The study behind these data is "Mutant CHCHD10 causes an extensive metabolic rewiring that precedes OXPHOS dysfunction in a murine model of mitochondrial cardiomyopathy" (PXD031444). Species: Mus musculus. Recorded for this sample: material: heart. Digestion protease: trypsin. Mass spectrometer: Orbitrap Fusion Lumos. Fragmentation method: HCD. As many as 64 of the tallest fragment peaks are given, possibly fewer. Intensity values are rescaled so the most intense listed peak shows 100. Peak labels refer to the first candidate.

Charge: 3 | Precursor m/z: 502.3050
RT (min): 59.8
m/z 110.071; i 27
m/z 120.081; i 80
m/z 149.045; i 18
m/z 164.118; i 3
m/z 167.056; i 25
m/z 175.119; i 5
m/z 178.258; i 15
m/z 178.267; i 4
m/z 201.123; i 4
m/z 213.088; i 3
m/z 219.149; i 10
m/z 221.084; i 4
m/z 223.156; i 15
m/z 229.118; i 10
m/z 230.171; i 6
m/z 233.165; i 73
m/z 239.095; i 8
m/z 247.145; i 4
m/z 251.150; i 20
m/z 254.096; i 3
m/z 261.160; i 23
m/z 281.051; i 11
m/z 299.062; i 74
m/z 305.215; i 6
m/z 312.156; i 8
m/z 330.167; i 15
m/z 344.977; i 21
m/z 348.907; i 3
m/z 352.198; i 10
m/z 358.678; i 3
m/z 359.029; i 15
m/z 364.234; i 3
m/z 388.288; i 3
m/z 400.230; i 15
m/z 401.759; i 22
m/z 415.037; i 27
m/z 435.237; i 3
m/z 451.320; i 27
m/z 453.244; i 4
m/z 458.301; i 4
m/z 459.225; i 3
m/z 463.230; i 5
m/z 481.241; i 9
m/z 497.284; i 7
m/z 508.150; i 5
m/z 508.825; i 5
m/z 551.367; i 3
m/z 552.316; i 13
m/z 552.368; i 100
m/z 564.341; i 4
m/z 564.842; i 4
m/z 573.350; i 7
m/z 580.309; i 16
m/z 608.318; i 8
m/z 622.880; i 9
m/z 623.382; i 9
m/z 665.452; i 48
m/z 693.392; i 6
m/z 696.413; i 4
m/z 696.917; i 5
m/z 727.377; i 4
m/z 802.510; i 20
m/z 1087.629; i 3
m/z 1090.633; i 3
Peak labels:
110.071: immonium H
120.081: immonium F
201.123: VE-CO internal
219.149: FV-CO internal
223.156: LH-CO internal
229.118: VE internal
233.165: a2
247.145: FV internal
251.150: LH internal
261.160: b2
305.215: tag ion
312.156: VET-H2O internal
330.167: VET internal
352.198: TLH internal
364.234: LHI internal
401.759: y4++
451.320: y1
458.301: y5++
481.241: ETLH internal
508.825: y6++
552.368: y2
564.341: y7-H2O++
564.842: y7-H2O++ isotope
573.350: y7++
622.880: y8++
623.382: y8++ isotope
665.452: y3
696.413: y9++
696.917: y9++ isotope
802.510: y4
Suggested sequence: LFVETLHITK[TMTpro]
Reliability: 90%
PTMs: a TMTpro tag on K10
Chemical formula: C65[13C]7H118N14[15N]2O18
Theoretical neutral mass: 1503.8986 Da
Explained intensity: 62%
Bond coverage: 9 of 9
Taxon: Mus musculus
Measured neutral mass: 1503.893 Da